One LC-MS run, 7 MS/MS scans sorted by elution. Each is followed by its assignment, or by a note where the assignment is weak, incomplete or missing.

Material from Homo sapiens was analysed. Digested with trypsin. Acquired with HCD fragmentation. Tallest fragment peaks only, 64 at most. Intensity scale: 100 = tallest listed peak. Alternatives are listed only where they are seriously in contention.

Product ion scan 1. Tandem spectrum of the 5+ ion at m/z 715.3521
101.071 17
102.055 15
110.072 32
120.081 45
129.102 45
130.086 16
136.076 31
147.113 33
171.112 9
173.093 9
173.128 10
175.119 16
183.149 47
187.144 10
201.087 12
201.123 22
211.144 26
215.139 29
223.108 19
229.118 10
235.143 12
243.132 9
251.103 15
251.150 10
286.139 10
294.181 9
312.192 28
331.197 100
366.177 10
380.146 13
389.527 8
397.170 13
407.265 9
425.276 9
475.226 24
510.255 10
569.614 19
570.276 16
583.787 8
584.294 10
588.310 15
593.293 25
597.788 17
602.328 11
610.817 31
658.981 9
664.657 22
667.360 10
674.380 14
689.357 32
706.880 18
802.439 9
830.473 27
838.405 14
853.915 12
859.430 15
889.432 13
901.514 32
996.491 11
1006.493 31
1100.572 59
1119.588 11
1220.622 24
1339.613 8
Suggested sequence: HIDIHPENTHILDGNAVDLQAEC[+57.0215]DAFEEKIK picked at isotope +1 90%
Explained intensity: 30%; Species: Homo sapiens; Order taken from the database: H1-I2, I4-H10, I11-N15, V17-D18, L19-Q20, A21-E22, C23-I30
Peak assignments: 147.113 -> y(1), 570.276 -> y(9)²⁺, 1339.613 -> y(11), 251.150 -> b(2), 366.177 -> b(3), 597.788 -> b(10)²⁺, 853.915 -> b(15)²⁺, 569.614 -> b(15)³⁺, 889.432 -> b(16)²⁺, 593.293 -> b(16)³⁺, 996.491 -> b(18)²⁺, 664.657 -> b(18)³⁺, 129.102 -> y(1)-H2O, 130.086 -> y(1)-NH3, 286.139 -> internal LDG, 101.071 -> Q immonium, 102.055 -> E immonium, 110.072 -> H immonium, 120.081 -> F immonium

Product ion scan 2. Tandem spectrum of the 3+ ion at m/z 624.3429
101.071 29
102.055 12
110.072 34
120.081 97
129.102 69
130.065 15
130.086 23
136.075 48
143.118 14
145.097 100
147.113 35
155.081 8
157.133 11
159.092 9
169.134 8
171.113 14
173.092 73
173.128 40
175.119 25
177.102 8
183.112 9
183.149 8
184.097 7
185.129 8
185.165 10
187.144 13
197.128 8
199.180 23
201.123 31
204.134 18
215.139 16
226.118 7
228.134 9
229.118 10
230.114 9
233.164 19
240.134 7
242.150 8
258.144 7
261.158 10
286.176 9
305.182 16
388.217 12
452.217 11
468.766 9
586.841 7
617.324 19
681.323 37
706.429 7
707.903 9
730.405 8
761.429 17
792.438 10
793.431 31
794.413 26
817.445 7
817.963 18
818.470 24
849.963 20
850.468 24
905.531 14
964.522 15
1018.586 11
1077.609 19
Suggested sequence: TALFIRDFLITQM[+15.9949]TGK 99%
Explained intensity: 67%; Species: Homo sapiens; Order taken from the database: T1-A2, F4-F8, T11-Q12
Peak assignments: 147.113 -> y(1), 204.134 -> y(2), 305.182 -> y(3), 452.217 -> y(4), 681.323 -> y(6), 794.413 -> y(7), 793.431 -> y(13)²⁺, 849.963 -> y(14)²⁺, 173.092 -> b(2), 286.176 -> b(3), 964.522 -> b(8), 1077.609 -> b(9), 129.102 -> y(1)-H2O, 130.086 -> y(1)-NH3, 388.217 -> y(4)-CH4SO, 617.324 -> y(6)-CH4SO, 730.405 -> y(7)-CH4SO, 761.429 -> y(13)-CH4SO²⁺, 817.963 -> y(14)-CH4SO²⁺, 155.081 -> b(2)-H2O, 586.841 -> b(10)-H2O²⁺, 145.097 -> a(2), 157.133 -> internal AL-CO, 185.129 -> internal AL, 187.144 -> internal IT-CO, 197.128 -> internal IT-H2O, 215.139 -> internal IT, 230.114 -> internal TQ, 233.164 -> internal LF-CO, 261.158 -> internal LF, 101.071 -> Q immonium, 120.081 -> F immonium, 818.470 -> y(14)-CH4SO²⁺ isotope, 850.468 -> y(14)²⁺ isotope

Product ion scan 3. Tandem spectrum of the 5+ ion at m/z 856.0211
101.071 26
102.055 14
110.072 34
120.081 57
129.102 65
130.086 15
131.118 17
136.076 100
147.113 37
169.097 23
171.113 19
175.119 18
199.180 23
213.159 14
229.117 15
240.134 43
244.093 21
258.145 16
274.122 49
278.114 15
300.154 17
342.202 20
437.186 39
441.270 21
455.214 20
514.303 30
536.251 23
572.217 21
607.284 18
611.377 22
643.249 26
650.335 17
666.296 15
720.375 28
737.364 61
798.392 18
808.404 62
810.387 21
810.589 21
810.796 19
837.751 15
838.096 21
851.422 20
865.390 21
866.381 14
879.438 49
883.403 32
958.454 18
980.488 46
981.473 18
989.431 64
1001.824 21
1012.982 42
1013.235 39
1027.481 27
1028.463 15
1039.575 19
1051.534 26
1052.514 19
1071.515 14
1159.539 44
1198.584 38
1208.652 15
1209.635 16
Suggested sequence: EGAAHAFAQYNLDQFTPVKIEGYEDQVLITEHGDLGNGK picked at isotope +1 60%
Peak assignments: 147.113 -> y(1), 1027.481 -> y(10), 798.392 -> y(15)²⁺, 837.751 -> y(23)³⁺, 883.403 -> b(9), 129.102 -> y(1)-H2O, 130.086 -> y(1)-NH3, 455.214 -> y(9)-NH3²⁺, 666.296 -> b(7)-H2O, 865.390 -> b(9)-H2O, 866.381 -> b(9)-NH3, 1028.463 -> b(10)-H2O, 102.055 -> a(1), 300.154 -> internal IEG, 101.071 -> Q immonium, 110.072 -> H immonium, 120.081 -> F immonium, 136.076 -> Y immonium

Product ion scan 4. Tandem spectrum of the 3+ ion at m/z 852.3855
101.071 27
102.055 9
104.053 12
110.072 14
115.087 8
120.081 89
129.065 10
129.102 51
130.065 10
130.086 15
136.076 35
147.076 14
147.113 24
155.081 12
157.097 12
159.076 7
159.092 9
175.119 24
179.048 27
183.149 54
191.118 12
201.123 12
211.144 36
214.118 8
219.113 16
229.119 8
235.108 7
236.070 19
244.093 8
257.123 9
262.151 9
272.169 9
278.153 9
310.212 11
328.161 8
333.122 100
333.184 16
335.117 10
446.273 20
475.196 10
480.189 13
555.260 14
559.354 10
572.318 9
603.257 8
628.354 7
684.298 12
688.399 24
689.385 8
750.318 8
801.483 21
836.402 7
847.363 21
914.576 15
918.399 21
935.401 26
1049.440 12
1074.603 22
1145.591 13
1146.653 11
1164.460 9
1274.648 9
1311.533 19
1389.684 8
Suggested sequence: GAQAM[+15.9949]QFGQPLVFDMAYENYMK 99%
Explained intensity: 43%; Species: Homo sapiens; Order taken from the database: G1-A2, G8-Q9, P10-V12, N19-Y20
Peak assignments: 147.113 -> y(1), 278.153 -> y(2), 555.260 -> y(4), 684.298 -> y(5), 847.363 -> y(6), 918.399 -> y(7), 1049.440 -> y(8), 1164.460 -> y(9), 1311.533 -> y(10), 129.065 -> b(2), 257.123 -> b(3), 328.161 -> b(4), 475.196 -> b(5), 603.257 -> b(6), 750.318 -> b(7), 935.401 -> b(9), 129.102 -> y(1)-H2O, 130.086 -> y(1)-NH3, 101.071 -> a(2), 310.212 -> internal PLV, 480.189 -> internal M[+15.9949]QFG, 102.055 -> E immonium, 104.053 -> M immonium, 120.081 -> F immonium, 136.076 -> Y immonium

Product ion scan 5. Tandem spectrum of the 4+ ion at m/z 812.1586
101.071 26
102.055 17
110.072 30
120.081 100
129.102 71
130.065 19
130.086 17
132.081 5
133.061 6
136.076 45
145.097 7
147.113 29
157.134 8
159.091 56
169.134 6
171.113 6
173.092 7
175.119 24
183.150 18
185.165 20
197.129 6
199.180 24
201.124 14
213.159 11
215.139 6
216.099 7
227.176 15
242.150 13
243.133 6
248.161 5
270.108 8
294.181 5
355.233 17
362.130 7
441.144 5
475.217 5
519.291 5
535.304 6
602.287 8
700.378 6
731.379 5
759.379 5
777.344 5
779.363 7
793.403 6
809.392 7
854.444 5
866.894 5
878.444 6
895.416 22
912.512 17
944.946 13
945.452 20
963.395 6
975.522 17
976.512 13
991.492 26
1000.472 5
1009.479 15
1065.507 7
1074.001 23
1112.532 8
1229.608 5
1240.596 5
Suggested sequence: VLKPNFAAAWEEVGDTFEKEETFALSSTK picked at isotope +1 90%
Explained intensity: 51%; Species: Homo sapiens; Order taken from the database: V1-L2, K3-A9, T16-K19, T22-A24, L25-S27
Peak assignments: 147.113 -> y(1), 248.161 -> y(2), 535.304 -> y(5), 854.444 -> y(8), 1112.532 -> y(10), 809.392 -> y(14)²⁺, 866.894 -> y(15)²⁺, 895.416 -> y(16)²⁺, 944.946 -> y(17)²⁺, 1009.479 -> y(18)²⁺, 1074.001 -> y(19)²⁺, 213.159 -> b(2), 912.512 -> b(9), 129.102 -> y(1)-H2O, 130.086 -> y(1)-NH3, 1000.472 -> y(18)-H2O²⁺, 1065.507 -> y(19)-NH3²⁺, 185.165 -> a(2), 102.055 -> E immonium, 120.081 -> F immonium, 159.091 -> W immonium, 945.452 -> y(17)²⁺ isotope

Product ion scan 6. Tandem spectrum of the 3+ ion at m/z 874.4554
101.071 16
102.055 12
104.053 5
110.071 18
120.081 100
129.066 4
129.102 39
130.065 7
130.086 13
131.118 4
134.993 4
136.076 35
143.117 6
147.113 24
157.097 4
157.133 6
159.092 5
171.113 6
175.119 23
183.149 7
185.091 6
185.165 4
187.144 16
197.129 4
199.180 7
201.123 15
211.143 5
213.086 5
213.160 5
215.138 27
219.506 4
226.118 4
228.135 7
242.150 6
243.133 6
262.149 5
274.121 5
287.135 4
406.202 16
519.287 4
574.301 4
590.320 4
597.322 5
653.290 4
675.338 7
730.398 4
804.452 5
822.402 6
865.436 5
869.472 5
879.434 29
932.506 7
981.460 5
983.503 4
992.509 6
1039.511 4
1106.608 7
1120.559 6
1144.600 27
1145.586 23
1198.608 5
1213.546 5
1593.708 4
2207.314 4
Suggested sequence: ELYIDPSKVDN[+0.9840]LLQLGFTAQEAR 85%
Explained intensity: 49%; Species: Homo sapiens; Order taken from the database: E1-L2, D5-L13, A19-A22
Peak assignments: 175.119 -> y(1), 574.301 -> y(5), 675.338 -> y(6), 822.402 -> y(7), 879.434 -> y(8), 992.509 -> y(9), 1120.559 -> y(10), 243.133 -> b(2), 406.202 -> b(3), 519.287 -> b(4), 102.055 -> a(1), 215.138 -> a(2), 143.117 -> internal LG-CO, 157.097 -> internal PS-CO, 171.113 -> internal LG, 185.091 -> internal PS, 213.086 -> internal DP, 242.150 -> internal LQ, 101.071 -> Q immonium, 120.081 -> F immonium, 136.076 -> Y immonium

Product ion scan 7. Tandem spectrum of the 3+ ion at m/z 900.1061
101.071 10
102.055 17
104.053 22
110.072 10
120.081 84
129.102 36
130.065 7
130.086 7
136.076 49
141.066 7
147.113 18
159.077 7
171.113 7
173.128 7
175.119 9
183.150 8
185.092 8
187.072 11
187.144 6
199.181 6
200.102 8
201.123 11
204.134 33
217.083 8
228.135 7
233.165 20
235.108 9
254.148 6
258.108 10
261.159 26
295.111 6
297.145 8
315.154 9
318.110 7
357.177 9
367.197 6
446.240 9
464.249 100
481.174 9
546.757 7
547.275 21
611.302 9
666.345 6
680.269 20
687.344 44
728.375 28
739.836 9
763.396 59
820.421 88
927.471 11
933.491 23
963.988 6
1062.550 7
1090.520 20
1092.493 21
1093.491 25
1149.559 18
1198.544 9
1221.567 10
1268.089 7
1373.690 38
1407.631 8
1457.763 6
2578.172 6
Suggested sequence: VTN[+0.9840]GELLAQYMADAASELGPTTPYGK 98%
Explained intensity: 61%; Species: Homo sapiens; Order taken from the database: V1-T2, N3-L7, A8-Q9, A12-D13
Peak assignments: 147.113 -> y(1), 204.134 -> y(2), 367.197 -> y(3), 464.249 -> y(4), 666.345 -> y(6), 763.396 -> y(7), 820.421 -> y(8), 933.491 -> y(9), 1062.550 -> y(10), 1149.559 -> y(11), 201.123 -> b(2), 728.375 -> b(7), 927.471 -> b(9), 1090.520 -> b(10), 1221.567 -> b(11), 1407.631 -> b(13), 129.102 -> y(1)-H2O, 130.086 -> y(1)-NH3, 446.240 -> y(4)-H2O, 173.128 -> a(2), 141.066 -> internal AS-H2O, 159.077 -> internal AS, 171.113 -> internal LG, 187.072 -> internal GE, 200.102 -> internal AQ, 217.083 -> internal TN[+0.9840], 258.108 -> internal ADA, 295.111 -> internal YM, 318.110 -> internal MAD, 357.177 -> internal GPTT, 481.174 -> internal YMAD, 101.071 -> Q immonium, 102.055 -> E immonium, 104.053 -> M immonium, 136.076 -> Y immonium